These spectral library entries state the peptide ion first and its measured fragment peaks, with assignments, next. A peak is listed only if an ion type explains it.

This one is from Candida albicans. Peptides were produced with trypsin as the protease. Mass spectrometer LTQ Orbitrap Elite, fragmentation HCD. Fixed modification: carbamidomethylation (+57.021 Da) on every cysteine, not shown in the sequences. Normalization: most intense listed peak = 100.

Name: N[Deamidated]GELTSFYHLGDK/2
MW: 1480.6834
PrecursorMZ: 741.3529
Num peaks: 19
102.056 22 imm. E
110.072 32 imm. H
120.082 100 imm. F
129.103 41 y1-H2O
130.087 10 y1-NH3
136.077 62 imm. Y
145.062 11 a2
147.114 19 y1
173.057 19 b2
274.102 8 a3
302.100 43 b3
319.164 8 y3
415.186 6 b4
432.247 9 y4
569.308 10 y5
732.371 11 y6
879.437 6 y7
966.473 18 y8
1067.522 20 y9
Confidence: 98%

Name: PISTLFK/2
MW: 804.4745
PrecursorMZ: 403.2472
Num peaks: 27
120.082 100 imm. F
129.103 51 y1-H2O
130.087 33 y1-NH3
147.114 48 y1
171.077 5 internal-ST-H2O
173.130 6 internal-IS-CO
183.114 8 internal-IS-H2O
183.150 86 a2
187.145 4 internal-TL-CO
189.088 4 internal-ST
197.130 4 internal-TL-H2O
201.125 10 internal-IS
211.145 16 b2
215.140 4 internal-TL
233.167 13 internal-LF-CO
261.162 16 internal-LF
276.171 8 y2-H2O
284.162 33 internal-IST-H2O
294.183 49 y2
298.178 5 b3
302.174 17 internal-IST
381.216 8 b4-H2O
399.227 5 b4
407.270 10 y3
508.319 5 y4
595.351 36 y5
708.434 20 y6
Confidence: 99%

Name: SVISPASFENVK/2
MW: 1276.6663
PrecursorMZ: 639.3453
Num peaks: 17
102.056 28 imm. E
120.082 87 imm. F
129.103 91 y1-H2O
130.087 36 y1-NH3
147.114 64 y1
159.114 100 a2
169.098 17 b2-H2O
187.109 78 b2
246.182 14 y2
256.130 13 internal-SPA
300.193 15 b3
446.234 36 y8++
723.374 23 y6
794.410 19 y7
891.463 48 y8
978.493 35 y9
1091.581 12 y10
Confidence: 99%